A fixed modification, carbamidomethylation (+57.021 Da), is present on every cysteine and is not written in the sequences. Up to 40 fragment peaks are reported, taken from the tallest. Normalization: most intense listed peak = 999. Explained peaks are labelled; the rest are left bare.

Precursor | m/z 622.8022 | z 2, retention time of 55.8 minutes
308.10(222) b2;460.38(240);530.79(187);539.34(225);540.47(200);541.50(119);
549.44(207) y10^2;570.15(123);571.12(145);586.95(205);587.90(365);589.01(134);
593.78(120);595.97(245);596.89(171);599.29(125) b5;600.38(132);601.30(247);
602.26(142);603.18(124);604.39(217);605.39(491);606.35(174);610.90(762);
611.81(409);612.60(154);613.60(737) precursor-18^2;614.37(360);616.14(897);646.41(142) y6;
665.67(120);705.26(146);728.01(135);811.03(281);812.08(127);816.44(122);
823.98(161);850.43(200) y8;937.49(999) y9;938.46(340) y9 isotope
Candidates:
1) FCSGFDVLTAK (confidence 90%)
Mods: only the fixed ones
Theoretical neutral mass: 1243.5907 Da
Matched intensity: 28%
Bond coverage: 4 of 10
Residues the ladder does not order: G4-F5, D6-K11

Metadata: The proteins had been digested by trypsin. Fragmentation | CID. Fragment m/z values are accurate only to about 0.5.